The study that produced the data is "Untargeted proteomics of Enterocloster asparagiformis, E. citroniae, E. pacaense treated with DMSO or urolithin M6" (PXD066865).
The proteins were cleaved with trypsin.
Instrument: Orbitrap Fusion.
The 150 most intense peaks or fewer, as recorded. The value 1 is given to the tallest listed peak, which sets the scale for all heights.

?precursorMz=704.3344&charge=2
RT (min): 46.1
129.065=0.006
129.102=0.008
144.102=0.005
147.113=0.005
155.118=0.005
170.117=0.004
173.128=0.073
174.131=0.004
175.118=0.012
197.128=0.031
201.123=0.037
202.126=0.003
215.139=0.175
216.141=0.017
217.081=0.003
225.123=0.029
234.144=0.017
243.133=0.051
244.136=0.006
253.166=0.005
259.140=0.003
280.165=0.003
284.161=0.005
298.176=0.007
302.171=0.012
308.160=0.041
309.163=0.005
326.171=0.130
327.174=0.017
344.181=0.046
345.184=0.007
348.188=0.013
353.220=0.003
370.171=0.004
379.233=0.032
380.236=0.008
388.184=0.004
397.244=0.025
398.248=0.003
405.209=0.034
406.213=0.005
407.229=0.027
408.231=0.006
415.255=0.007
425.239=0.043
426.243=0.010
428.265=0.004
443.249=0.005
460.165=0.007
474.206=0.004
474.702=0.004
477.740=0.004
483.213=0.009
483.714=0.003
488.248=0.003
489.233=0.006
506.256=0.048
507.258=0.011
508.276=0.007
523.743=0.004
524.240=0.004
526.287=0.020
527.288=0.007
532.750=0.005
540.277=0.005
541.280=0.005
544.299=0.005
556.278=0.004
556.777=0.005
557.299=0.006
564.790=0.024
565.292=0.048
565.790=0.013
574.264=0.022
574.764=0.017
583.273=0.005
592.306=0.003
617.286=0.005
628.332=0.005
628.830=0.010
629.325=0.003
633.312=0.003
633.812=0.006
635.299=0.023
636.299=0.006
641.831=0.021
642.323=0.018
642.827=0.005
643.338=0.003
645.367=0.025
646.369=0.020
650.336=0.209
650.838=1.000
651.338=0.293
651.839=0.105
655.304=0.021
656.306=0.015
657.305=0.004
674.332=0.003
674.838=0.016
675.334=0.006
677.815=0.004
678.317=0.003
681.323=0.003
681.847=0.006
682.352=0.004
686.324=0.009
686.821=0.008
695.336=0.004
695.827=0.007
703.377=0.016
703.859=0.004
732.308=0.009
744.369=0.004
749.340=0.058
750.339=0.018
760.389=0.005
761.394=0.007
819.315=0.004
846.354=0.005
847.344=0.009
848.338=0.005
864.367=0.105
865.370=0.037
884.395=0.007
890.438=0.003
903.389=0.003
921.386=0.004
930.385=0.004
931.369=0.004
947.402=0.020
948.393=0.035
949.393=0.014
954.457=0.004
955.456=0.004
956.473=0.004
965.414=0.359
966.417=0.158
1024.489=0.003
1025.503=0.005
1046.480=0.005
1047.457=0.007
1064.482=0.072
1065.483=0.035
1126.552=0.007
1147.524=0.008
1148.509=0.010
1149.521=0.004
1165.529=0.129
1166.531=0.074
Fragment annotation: y(1)-18 129.102, y(1) 147.113, int(TV-28) 173.128, int(TV-28)+i 174.131, int(TV) 201.123, int(TV)+i 202.126, a(2) 215.139, a(2)+i 216.141, int(TD) 217.081, b(2)-18 225.123, y(2) 234.144, b(2) 243.133, b(2)+i 244.136, int(TVT-18) 284.161, int(TVT) 302.171, b(3)-18 326.171, b(3)-18+i 327.174, b(3) 344.181, b(3)+i 345.184, y(3) 348.188, y(4)-17 388.184, y(4) 405.209, y(4)+i 406.213, a(4) 415.255, b(4)-18 425.239, b(4)-18+i 426.243, b(4) 443.249, int(TDNE) 460.165, y(9)-18(2+) 474.206, y(9)-17(2+) 474.702, y(9)(2+) 483.213, y(9)(2+)+i 483.714, y(5)-18 488.248, y(5)-17 489.233, y(5) 506.256, y(5)+i 507.258, y(10)-18(2+) 523.743, y(10)-18(2+)+i 524.240, b(5)-18 526.287, b(5)-18+i 527.288, y(10)(2+) 532.750, b(5) 544.299, y(11)-18(2+) 574.264, y(11)-18(2+)+i 574.764, y(11)(2+) 583.273, y(6)-18 617.286, y(6) 635.299, y(6)+i 636.299, y(7)-17 732.308, y(7) 749.340, y(7)+i 750.339, y(8)-18 846.354, y(8)-17 847.344, y(8) 864.367, y(8)+i 865.370, b(8)-18 884.395, y(9)-18 947.402, y(9)-17 948.393, y(9)-17+i 949.393, y(9) 965.414, y(9)+i 966.417, y(10)-18 1046.480, y(10)-17 1047.457, y(10) 1064.482, y(10)+i 1065.483, y(11)-18 1147.524, y(11)-17 1148.509, y(11)-17+i 1149.521, y(11) 1165.529, y(11)+i 1166.531
Proposed sequence: EITVTDNETGNSK
Certainty: 0.99
Calculated monoisotopic mass: 1406.6525 Da
Error: +1.2 ppm
Intensity explained: 48%
Order taken from the database: E1-I2